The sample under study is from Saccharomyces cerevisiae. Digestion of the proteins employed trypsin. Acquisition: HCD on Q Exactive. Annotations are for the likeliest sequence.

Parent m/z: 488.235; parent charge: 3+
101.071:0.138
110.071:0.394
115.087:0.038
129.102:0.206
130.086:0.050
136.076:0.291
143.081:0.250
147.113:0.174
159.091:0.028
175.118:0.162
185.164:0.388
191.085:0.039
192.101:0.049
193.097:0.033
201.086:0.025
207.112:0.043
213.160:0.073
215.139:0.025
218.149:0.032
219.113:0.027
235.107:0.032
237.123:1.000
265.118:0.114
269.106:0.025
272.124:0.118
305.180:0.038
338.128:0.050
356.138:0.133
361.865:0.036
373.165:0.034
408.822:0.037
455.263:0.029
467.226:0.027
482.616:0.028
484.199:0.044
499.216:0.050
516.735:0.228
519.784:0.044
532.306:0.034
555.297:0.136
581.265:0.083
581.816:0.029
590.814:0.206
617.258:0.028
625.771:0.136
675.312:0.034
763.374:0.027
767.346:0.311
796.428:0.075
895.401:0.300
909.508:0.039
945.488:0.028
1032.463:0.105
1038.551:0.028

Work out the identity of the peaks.
175.118: y1 +R | 467.226: y3 +YE | 581.265: y4 +N | 767.346: y5 +W | 895.401: y6 +Q | 1032.463: y7 +H | 516.735: y7^2 | 625.771: y9^2 +SM | 675.312: y10^2 +V | 213.160: b2 +IV | 617.258: y9-17^2 | 185.164: a2 | 269.106: int MH | 338.128: int SMH-18 | 356.138: int SMH | 484.199: int SMHQ | 101.071: Imm-Q | 110.071: Imm-H | 136.076: Imm-Y | 159.091: Imm-W

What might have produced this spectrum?
1) IVSMHQWNYER, 99%

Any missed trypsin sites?
No missed cleavages.